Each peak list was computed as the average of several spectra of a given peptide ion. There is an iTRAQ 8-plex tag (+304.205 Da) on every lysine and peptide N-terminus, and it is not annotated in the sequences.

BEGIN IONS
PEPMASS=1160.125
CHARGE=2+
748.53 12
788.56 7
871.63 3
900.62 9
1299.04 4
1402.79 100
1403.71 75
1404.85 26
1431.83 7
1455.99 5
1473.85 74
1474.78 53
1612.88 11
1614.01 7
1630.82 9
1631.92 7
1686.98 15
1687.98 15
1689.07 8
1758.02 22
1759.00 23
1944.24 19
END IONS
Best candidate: ASVANVAPWVMTVGAGTLDR (90%)
Mods: only the fixed ones; Share of listed intensity explained: 80%; Bonds covered: 7 of 19; Source protein: Subtilisin-like protease SBT1.8 (SBT1.8, Q9ZUF6); Position in protein: 316-335; Taxon: Arabidopsis thaliana; Residues whose order the peaks leave open: S2-V3, N5-V6, P8-T12, G14-R20
Fragment assignments:
  788.56 y8
  871.63 y9-H2O
  900.62 b7-NH3
  1402.79 y13
  1403.71 y13 isotope
  1455.99 y14-H2O
  1473.85 y14
  1474.78 y14 isotope
  1612.88 b13-H2O
  1630.82 b13
  1631.92 b13 isotope
  1686.98 y16
  1758.02 y17
  1944.24 y19

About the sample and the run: The origin of the sample is Arabidopsis thaliana. These are CID spectra. Fragment m/z values are accurate only to about 0.5.